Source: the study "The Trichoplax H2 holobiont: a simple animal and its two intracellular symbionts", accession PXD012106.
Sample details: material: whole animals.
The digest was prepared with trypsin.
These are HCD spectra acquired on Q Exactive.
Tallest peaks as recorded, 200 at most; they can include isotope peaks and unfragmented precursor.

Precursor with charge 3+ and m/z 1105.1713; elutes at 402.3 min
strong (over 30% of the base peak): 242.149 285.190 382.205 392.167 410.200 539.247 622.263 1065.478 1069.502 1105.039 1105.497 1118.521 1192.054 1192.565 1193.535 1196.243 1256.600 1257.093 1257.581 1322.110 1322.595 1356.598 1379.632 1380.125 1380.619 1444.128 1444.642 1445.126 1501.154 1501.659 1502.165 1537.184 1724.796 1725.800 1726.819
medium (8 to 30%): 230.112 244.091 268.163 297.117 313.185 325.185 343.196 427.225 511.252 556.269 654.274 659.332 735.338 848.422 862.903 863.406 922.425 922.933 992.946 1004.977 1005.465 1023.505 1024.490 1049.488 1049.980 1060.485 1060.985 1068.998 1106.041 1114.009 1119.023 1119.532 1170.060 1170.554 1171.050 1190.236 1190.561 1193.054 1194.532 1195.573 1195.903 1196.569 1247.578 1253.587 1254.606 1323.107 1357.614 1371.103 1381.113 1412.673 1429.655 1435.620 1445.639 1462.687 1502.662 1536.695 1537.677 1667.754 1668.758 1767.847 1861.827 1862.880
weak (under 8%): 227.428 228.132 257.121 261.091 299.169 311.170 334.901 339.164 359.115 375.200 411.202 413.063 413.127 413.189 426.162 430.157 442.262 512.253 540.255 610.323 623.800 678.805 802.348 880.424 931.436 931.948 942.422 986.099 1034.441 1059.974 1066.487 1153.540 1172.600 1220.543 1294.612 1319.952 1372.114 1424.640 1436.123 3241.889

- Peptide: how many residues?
  Its length is 30 residues.

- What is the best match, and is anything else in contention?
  {"AGLANEDMEFVQFHPTGIYGAGC[+57.0215]LITEGC[+57.0215]R": "secure, 99%"}

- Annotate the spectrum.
  242.149 b3 | 1724.796 y16 | 1380.125 y24++ iso1 | 1501.659 y26++ iso1 | 1725.800 y16 iso1 | 410.200 b5-NH3 | 1192.565 y21++ iso1 | 1257.093 y22++ iso1 | 1193.535 y11 | 1502.165 y26++ iso2 | 622.263 y5 | 1192.054 y21++ | 1322.110 y23++ | 1444.642 y25++ iso1 | 1380.619 y24++ iso2 | 1379.632 y24++ | 1256.600 y22++ | 539.247 b6-NH3 | 392.167 y3 | 1065.478 y9 | 1356.598 y12 | 1501.154 y26++ | 1444.128 y25++ | 1118.521 y20++ | 1537.184 y27++ iso1 | 285.190 a4 | 1537.677 y27++ iso2 | 1502.662 y26++ iso3 | 1536.695 y27++ | 1119.023 y20++ iso1 | 1381.113 y24++ iso3 | 1060.485 y19-NH3++ | 1194.532 y11 iso1 | 556.269 b6 | 1004.977 y18++ | 313.185 b4 | 1060.985 y19-NH3++ iso1 | 1435.620 b13-NH3 | 922.425 y17-H2O++ | 862.903 y16++ | 1371.103 y24-NH3++ | 735.338 y6 | 1068.998 y19++ | 1861.827 y17 | 244.091 internal NE | 427.225 b5 | 848.422 y7 | 654.274 b7-NH3 | 863.406 y16++ iso1 | 1247.578 y22-H2O++ | 1119.532 y20++ iso2 | 922.933 y17-H2O++ iso1 | 430.157 internal ANED | 413.189 internal QFH | 678.805 y12++ | 931.436 y17++ | 375.200 internal FVQ | 1066.487 y9 iso1 | 1153.540 b22++ | 540.255 b6-NH3 iso1 | 228.132 internal VQ | 411.202 b5-NH3 iso1 | 1059.974 y19-H2O++ | 299.169 internal LAN | 359.115 internal NED | 802.348 b8 | 261.091 internal ME

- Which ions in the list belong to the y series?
  y3, y5, y6, y7, y9, y11, y12, y16, y17, y18, y19, y20, y21, y22, y23, y24, y25, y26 and y27.